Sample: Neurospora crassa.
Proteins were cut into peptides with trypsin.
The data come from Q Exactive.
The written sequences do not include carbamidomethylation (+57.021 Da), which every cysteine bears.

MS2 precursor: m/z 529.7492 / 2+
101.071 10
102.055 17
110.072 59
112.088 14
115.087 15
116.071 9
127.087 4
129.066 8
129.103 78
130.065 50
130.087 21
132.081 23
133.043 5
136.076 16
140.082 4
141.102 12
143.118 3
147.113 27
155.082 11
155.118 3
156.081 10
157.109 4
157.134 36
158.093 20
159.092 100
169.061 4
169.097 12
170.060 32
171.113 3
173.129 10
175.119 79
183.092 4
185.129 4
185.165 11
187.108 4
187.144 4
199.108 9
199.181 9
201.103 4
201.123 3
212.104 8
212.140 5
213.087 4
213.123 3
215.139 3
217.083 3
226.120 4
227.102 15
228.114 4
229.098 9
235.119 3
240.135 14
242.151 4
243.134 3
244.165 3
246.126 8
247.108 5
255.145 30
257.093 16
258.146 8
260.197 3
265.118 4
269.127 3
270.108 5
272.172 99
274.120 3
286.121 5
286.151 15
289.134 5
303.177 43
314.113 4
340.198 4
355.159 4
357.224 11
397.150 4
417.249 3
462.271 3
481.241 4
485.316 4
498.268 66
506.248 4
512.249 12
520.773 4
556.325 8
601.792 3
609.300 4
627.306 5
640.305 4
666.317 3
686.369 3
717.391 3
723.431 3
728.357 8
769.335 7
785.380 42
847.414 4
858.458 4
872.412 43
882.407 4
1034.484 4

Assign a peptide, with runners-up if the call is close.
#1 WSGTEPEPR - high, 99%

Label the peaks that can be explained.
y1+ (175.119), y2+ (272.172), y4+ (498.268), y5+ (627.306), y6+ (728.357), y7+ (785.380), y8+ (872.412), b2+ (274.120), y1-H2O+ (157.109), y1-NH3+ (158.093), y2-NH3+ (255.145), y4-NH3+ (481.241), y5-H2O+ (609.300), a2+ (246.126), imm E (102.055), imm R-NH3 (112.088), imm W (159.092)

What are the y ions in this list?
y1, y2, y4, y5, y6, y7 and y8.

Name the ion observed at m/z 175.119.
m/z 175.119 is assigned as y1+, that is, the last residue (R), charge 1+.